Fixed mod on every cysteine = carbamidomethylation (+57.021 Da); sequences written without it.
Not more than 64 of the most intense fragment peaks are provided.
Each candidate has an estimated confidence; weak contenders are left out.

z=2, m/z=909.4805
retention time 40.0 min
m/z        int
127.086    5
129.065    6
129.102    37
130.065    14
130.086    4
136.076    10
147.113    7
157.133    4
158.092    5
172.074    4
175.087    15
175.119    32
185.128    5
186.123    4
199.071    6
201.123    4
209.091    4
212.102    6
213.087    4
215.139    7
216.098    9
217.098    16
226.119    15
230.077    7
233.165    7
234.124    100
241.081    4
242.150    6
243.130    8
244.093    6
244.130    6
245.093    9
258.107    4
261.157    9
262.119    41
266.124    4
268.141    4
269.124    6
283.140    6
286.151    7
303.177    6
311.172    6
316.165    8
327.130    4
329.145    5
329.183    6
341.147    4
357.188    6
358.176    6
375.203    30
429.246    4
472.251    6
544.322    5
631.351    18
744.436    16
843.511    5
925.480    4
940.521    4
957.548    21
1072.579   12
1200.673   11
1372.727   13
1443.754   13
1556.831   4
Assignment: NFLAGDKDNVISQIQR (0.99)
Modified residues: none; Monoisotopic mass: 1816.9432 Da; Error: +1.8 ppm; Bond coverage: 12 of 15; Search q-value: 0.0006
Annotation:
- int AG, 129.065
- int LA-CO, 157.133
- y1-NH3, 158.092
- y1, 175.119
- int LA, 185.128
- int IS, 201.123
- int SQ, 216.098
- int DN, 230.077
- a2, 234.124
- int QI, 242.150
- int AGD, 244.093
- int DK, 244.130
- b2-NH3, 245.093
- b2, 262.119
- y2-NH3, 286.151
- y2, 303.177
- int ISQ-H2O, 311.172
- int DNV, 329.145
- int ISQ, 329.183
- b3-H2O, 357.188
- b3-NH3, 358.176
- b3, 375.203
- y4, 544.322
- y5, 631.351
- y6, 744.436
- y7, 843.511
- y8-NH3, 940.521
- y8, 957.548
- y9, 1072.579
- y10, 1200.673
- y12, 1372.727
- y13, 1443.754
- y14, 1556.831

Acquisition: Protease used: trypsin. Fragmentation: HCD.